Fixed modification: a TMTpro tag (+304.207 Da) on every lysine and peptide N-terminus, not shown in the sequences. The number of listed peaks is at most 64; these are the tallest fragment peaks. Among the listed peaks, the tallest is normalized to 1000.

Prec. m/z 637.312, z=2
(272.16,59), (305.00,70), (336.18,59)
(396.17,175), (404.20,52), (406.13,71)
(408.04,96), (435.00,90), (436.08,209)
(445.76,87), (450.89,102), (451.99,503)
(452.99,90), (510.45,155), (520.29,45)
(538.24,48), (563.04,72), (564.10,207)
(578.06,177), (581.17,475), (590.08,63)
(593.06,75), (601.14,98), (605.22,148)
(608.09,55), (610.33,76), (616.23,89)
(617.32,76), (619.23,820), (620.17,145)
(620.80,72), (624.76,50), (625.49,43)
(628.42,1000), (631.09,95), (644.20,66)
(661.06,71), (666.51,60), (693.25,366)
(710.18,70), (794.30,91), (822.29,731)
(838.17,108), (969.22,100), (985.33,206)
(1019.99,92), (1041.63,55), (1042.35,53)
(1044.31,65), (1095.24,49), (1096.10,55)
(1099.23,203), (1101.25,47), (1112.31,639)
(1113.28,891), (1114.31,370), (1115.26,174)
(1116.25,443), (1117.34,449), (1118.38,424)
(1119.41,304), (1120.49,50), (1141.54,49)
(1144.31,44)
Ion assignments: 451.99 y3 | 581.17 y4 | 710.18 y5 | 838.17 y6 | 436.08 b1 | 564.10 b2 | 693.25 b3 | 822.29 b4 | 985.33 b5 | 1099.23 b6 | 435.00 y3-NH3 | 563.04 y4-H2O | 408.04 a1 | 794.30 a4 | 628.42 parent-H2O²⁺ | 452.99 y3 M+1
Top hit: MQEEYNR
Assignment confidence: confident
Molecular formula: C47[13C]7H85N13[15N]2O18S
Explained intensity: 37%
Taxon: Homo sapiens
Neutral mass: 1272.609 Da
Residues whose order the peaks leave open: none

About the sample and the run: Sample species: Homo sapiens. Conditions of this sample: strain: THP-1; material: cells, anti-FLAG immunoprecipitate; treatment: anti-FLAG pull-down; mixed bait: parental, FLAG-KANSL2, FLAG-KANSL3, FLAG-KAT8. For digestion, trypsin was used. Setup: Orbitrap Fusion Lumos, CID. Fragments were measured at unit resolution, so match them within 0.5 m/z.